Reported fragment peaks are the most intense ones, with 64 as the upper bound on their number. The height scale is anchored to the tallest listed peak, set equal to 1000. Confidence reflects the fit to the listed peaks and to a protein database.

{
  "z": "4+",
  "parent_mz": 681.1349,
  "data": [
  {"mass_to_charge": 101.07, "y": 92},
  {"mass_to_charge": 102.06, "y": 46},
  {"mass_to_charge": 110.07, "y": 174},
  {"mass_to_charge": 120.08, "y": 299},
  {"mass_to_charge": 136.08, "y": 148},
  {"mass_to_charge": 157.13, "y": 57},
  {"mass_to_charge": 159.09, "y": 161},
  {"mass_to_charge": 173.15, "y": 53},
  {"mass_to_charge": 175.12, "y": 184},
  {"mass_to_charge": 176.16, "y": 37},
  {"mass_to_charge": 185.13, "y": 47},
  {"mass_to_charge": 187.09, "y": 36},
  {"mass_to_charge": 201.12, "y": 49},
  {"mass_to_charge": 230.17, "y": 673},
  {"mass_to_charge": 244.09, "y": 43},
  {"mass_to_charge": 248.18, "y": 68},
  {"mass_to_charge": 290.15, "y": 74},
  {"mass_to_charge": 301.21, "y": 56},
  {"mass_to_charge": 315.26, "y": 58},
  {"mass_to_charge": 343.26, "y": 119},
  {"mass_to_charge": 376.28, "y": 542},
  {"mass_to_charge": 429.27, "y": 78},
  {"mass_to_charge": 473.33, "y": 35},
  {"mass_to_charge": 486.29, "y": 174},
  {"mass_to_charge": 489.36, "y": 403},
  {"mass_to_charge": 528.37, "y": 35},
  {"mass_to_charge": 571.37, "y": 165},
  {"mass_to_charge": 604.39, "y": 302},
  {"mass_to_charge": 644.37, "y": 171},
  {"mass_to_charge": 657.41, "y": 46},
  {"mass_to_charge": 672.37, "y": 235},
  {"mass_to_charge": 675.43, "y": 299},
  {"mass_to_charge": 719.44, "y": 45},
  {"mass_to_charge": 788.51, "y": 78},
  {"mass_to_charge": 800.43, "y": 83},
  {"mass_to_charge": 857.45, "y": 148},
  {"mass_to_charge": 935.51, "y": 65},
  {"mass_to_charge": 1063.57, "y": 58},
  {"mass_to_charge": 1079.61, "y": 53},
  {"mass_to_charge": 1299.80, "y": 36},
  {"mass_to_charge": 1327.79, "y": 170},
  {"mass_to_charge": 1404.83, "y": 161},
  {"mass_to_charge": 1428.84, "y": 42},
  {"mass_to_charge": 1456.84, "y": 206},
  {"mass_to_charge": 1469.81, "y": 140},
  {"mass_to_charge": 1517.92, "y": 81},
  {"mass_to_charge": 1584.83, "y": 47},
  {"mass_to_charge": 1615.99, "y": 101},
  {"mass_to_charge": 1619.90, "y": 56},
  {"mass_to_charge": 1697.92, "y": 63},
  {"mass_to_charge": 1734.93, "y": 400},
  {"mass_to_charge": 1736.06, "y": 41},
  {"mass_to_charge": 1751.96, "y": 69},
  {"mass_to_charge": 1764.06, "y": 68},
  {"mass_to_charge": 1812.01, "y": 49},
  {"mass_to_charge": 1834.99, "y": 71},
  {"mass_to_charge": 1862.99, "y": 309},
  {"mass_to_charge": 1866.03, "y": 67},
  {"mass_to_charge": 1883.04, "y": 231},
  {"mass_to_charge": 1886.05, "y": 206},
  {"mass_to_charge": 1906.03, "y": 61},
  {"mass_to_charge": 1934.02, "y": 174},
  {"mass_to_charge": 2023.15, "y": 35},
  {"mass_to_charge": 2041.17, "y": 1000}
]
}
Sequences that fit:
1) [+229.1629]-AQGWQGLK[+229.1629]EYDQALADLK[+229.1629] (secure)
Modifications: a TMT 6/10/11-plex tag on the N-terminus, a TMT 6/10/11-plex tag on K8 and a TMT 6/10/11-plex tag on K18 | Formula: C115[13C]12H200N27[15N]3O35 | Calculated mass: 2720.5106 Da | Mass error: -0.0 ppm | Bonds covered: 16 of 17 | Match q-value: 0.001 | Taxon: Homo sapiens
Annotation: y1 +K[+229.1629] 376.28, y2 +L 489.36, y3 +D 604.39, y4 +A 675.43, y5 +L 788.51, b1 +[+229.1629]-A 301.21, b2 +Q 429.27, b3 +G 486.29, b4 +W 672.37, b5 +Q 800.43, b6 +G 857.45, b8 +LK[+229.1629] 1327.79, b9 +E 1456.84, b10 +Y 1619.90, b11 +D 1734.93, b12 +Q 1862.99, b13 +A 1934.02, y4-H2O 657.41, a4 644.37, a8 1299.80, a9 1428.84, a12 1834.99, a13 1906.03, internal AL-CO 157.13, internal AL 185.13, internal DQ 244.09, internal GLK[+229.1629] 528.37, imm. Q 101.07, imm. E 102.06, imm. Y 136.08, imm. W 159.09, tag ion 230.17

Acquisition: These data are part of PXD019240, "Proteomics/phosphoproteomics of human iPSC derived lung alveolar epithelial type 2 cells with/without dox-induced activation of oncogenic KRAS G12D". The sample was taken from Homo sapiens. The sample: strain: iPSC line with NKX2-1 GFP and SFTPC tdTomato reporters; material: iPSC-derived alveolar epithelial type 2 cells; genotype: doxycycline-inducible KRAS G12D in AAVS1; extract: whole proteome; tmt mix: doxycycline vs vehicle. Proteolytic enzyme: trypsin. MS instrument: Q Exactive HF-X. The peak lists were processed by MaxQuant, which moves fragments of known charge to their 1+ m/z.